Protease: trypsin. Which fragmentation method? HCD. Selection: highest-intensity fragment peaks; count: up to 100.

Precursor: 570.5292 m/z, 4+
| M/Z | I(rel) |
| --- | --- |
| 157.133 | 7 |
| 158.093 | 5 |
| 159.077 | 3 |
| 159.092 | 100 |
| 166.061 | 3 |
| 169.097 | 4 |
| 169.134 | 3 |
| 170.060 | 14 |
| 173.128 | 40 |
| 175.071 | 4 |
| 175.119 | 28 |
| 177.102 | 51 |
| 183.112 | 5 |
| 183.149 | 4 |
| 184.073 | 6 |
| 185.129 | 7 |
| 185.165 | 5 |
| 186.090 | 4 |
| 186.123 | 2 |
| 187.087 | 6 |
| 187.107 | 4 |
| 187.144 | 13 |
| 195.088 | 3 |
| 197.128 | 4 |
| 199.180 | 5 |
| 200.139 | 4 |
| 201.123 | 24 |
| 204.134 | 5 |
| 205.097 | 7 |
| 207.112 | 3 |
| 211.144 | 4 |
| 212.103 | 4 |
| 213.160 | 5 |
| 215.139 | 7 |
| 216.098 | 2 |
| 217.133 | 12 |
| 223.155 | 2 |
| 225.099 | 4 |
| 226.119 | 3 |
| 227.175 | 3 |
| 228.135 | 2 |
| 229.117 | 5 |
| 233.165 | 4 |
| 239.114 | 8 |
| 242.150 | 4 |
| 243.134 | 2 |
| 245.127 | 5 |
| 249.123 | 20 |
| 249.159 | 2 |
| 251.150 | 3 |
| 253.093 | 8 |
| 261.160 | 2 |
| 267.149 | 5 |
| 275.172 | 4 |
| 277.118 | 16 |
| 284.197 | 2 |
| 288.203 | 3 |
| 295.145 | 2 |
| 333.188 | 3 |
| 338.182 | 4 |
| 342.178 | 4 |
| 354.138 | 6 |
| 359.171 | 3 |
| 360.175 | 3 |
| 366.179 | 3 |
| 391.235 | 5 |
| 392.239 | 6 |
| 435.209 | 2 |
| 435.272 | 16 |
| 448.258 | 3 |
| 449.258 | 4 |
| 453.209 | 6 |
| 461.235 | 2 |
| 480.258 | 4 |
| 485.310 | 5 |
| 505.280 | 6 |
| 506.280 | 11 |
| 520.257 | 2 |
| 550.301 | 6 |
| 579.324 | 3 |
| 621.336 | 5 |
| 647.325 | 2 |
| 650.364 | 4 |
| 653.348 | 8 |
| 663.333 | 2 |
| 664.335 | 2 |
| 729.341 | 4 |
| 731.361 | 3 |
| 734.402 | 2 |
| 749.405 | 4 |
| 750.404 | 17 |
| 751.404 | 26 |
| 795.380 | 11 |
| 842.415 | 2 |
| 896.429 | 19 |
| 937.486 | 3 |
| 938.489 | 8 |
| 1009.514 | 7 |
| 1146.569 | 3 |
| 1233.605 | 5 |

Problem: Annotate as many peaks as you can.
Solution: 175.12 -> y1 +R | 288.20 -> y2 +L | 435.27 -> y3 +F | 550.30 -> y4 +D | 621.34 -> y5 +A | 795.38 -> y6 +C(pam) | 896.43 -> y7 +T | 1009.51 -> y8 +L | 1146.57 -> y9 +H | 1233.61 -> y10 +S | 731.36 -> y12++ +DI | 205.10 -> b2 +GF | 158.09 -> y1-NH3 | 187.09 -> b2-H2O | 177.10 -> a2 | 338.18 -> VTH internal | 354.14 -> THD internal | 366.18 -> HDI internal | 453.21 -> VTHD internal

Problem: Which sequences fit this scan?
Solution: GFFEVTHDISHLTC(pam)ADFLR
How sure: 0.90
Alternatives: -

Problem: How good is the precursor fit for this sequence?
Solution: With a calculated m/z of 570.5283, the error comes to +1.6 ppm.

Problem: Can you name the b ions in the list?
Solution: b2.

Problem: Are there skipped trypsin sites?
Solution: No missed sites.

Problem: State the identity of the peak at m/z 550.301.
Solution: The peak at m/z 550.301 is the ion y4, which here means the last 4 residues (DFLR), charge 1+.